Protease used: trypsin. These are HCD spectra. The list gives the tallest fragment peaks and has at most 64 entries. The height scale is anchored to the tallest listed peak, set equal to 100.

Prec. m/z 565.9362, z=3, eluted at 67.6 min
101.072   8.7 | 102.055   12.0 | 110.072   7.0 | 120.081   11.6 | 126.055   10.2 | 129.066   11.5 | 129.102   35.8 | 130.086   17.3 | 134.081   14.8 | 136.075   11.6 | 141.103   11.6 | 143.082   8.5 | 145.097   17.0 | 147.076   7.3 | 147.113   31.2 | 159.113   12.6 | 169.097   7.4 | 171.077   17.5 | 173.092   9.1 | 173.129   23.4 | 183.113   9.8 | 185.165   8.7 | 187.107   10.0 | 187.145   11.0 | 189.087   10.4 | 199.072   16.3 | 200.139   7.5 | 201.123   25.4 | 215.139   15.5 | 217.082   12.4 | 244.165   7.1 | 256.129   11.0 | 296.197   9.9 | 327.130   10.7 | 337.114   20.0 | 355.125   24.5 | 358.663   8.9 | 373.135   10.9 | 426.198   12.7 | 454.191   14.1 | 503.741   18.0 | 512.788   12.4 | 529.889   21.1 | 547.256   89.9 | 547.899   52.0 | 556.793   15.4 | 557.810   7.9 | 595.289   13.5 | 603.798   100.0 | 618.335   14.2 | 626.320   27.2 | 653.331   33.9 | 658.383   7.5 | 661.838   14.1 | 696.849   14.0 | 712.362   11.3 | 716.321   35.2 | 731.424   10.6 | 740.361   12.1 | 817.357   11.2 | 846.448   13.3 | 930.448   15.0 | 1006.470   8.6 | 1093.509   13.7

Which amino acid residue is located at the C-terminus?
Lysine, K.

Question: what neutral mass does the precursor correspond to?
From (m/z − 1.00728) × 3 we get 1694.787 Da.

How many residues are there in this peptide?
Its length is 15 residues.

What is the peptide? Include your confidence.
ESSSVLSC(cam)DISRNNK [very high, 99%]

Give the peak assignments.
a1 at 102.055; y1-H2O at 129.102; y1-NH3 at 130.086; y1 at 147.113; SV-CO internal at 159.113; SV-H2O internal at 169.097; LS-CO internal at 173.129; LS-H2O internal at 183.113; SV internal at 187.107; a2 at 189.087; b2-H2O at 199.072; LS internal at 201.123; b2 at 217.082; b4-H2O at 373.135; y8 2+ at 503.741; y9 2+ at 547.256; y10-NH3 2+ at 595.289; y10 2+ at 603.798; y5 at 618.335; y11 2+ at 653.331; y12 2+ at 696.849; y6 at 731.424; y13 2+ at 740.361; y7 at 846.448; y8 at 1006.470; y9 at 1093.509

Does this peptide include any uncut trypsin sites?
The sequence shows 1: after R12.

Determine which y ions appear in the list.
y1, y5, y6, y7, y8, y9, y10, y11, y12 and y13.

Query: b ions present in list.
b2.